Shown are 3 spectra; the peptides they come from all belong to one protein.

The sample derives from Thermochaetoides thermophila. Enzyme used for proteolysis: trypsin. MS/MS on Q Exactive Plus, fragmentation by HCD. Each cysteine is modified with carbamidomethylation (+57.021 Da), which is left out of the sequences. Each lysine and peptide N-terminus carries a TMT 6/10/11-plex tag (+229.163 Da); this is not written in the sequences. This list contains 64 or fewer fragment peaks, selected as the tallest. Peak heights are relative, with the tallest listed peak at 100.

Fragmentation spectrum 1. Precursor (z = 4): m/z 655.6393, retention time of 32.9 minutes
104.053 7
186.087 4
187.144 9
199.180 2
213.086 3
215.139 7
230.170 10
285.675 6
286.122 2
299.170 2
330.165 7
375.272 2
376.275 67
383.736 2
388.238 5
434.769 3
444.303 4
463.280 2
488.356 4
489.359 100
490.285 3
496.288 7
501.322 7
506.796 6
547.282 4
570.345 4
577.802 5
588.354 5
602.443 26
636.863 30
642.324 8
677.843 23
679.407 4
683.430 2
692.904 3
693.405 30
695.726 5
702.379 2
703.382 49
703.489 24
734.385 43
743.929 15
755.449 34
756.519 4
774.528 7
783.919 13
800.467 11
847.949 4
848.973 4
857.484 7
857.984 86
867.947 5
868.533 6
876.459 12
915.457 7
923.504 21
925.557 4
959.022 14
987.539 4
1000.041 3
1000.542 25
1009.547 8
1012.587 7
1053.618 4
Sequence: SALSDPDKITLDMATLIK
Estimated confidence: 90%
Peak identities: imm(M) at 104.053 | int IT-CO at 187.144 | int DP at 213.086 | int IT at 215.139 | whole tag at 230.170 | int TLD at 330.165 | y1 at 376.275 | b2 at 388.238 | y2 at 489.359 | b3 at 501.322 | b4-H2O at 570.345 | b4 at 588.354 | y3 at 602.443 | b8²⁺ at 636.863 | int PDKI at 683.430 | b9²⁺ at 693.405 | b5 at 703.382 | y4 at 703.489 | b10²⁺ at 743.929 | y5-H2O at 756.519 | y5 at 774.528 | b11²⁺ at 800.467 | b12-H2O²⁺ at 848.973 | b12²⁺ at 857.984 | b7 at 915.457 | b13²⁺ at 923.504 | b14²⁺ at 959.022 | b15-H2O²⁺ at 1000.542 | b15²⁺ at 1009.547

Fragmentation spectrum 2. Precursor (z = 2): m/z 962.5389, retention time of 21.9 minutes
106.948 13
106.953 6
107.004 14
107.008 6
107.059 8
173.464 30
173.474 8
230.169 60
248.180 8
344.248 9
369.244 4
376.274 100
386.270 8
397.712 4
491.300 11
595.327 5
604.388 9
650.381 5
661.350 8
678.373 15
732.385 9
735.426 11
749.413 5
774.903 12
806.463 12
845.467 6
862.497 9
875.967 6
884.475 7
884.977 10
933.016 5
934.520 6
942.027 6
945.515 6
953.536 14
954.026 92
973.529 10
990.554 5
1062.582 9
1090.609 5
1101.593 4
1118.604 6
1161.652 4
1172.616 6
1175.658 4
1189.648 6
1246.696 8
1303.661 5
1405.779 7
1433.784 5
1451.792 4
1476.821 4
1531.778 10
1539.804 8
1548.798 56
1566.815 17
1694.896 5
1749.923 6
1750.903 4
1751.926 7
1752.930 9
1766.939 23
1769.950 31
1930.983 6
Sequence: RYEAIQQAMLDK
Estimated confidence: 99%
Peak identities: whole tag at 230.169 | y1 at 376.274 | b1 at 386.270 | y2 at 491.300 | b8²⁺ at 595.327 | y3 at 604.388 | a3 at 650.381 | b3-NH3 at 661.350 | b3 at 678.373 | b4-NH3 at 732.385 | y4 at 735.426 | b4 at 749.413 | b11²⁺ at 774.903 | y5 at 806.463 | b5-NH3 at 845.467 | b5 at 862.497 | y6 at 934.520 | prec-H2O²⁺ at 953.536 | prec-NH3²⁺ at 954.026 | b6-NH3 at 973.529 | b6 at 990.554 | y7 at 1062.582 | b7-NH3 at 1101.593 | b7 at 1118.604 | a8 at 1161.652 | b8-NH3 at 1172.616 | y8 at 1175.658 | b8 at 1189.648 | y9 at 1246.696 | b9-NH3 at 1303.661 | a10 at 1405.779 | b10 at 1433.784 | b11-NH3 at 1531.778 | b11 at 1548.798

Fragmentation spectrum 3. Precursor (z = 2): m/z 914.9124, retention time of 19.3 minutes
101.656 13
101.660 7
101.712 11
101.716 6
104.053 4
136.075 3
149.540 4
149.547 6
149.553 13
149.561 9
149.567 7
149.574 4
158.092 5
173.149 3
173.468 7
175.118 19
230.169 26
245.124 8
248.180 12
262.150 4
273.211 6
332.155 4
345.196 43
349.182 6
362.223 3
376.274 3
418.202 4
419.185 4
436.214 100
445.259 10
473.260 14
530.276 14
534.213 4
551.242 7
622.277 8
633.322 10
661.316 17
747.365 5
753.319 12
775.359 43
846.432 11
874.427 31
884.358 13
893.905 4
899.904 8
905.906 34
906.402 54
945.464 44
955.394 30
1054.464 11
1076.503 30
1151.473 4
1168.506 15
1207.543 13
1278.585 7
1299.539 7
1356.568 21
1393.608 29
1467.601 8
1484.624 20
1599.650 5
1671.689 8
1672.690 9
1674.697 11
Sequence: DQGMNVAMMADSSSR
Estimated confidence: 99%
Peak identities: imm(M) at 104.053 | y1-NH3 at 158.092 | y1 at 175.118 | whole tag at 230.169 | y2-NH3 at 245.124 | y2 at 262.150 | y3-NH3 at 332.155 | b1 at 345.196 | y3 at 349.182 | y4-H2O at 418.202 | y4-NH3 at 419.185 | y4 at 436.214 | a2 at 445.259 | b3 at 530.276 | y5-NH3 at 534.213 | y5 at 551.242 | y6 at 622.277 | a4 at 633.322 | b4 at 661.316 | a5 at 747.365 | y7 at 753.319 | b5 at 775.359 | a6 at 846.432 | b6 at 874.427 | y8 at 884.358 | prec-H2O²⁺ at 905.906 | prec-NH3²⁺ at 906.402 | b7 at 945.464 | y9 at 955.394 | y10 at 1054.464 | b8 at 1076.503 | y11-NH3 at 1151.473 | y11 at 1168.506 | b9 at 1207.543 | b10 at 1278.585 | y12 at 1299.539 | y13 at 1356.568 | b11 at 1393.608 | y14-NH3 at 1467.601 | y14 at 1484.624

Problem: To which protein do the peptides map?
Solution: V-type proton ATPase catalytic subunit A (CTHT_0027860, G0S792, Chaetomium thermophilum).

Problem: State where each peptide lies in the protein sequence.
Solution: DQGMNVAMMADSSSR (537-551), SALSDPDKITLDMATLIK (697-714), RYEAIQQAMLDK (791-802).

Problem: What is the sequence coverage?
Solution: Coverage by residue: 45 of 809 (6%).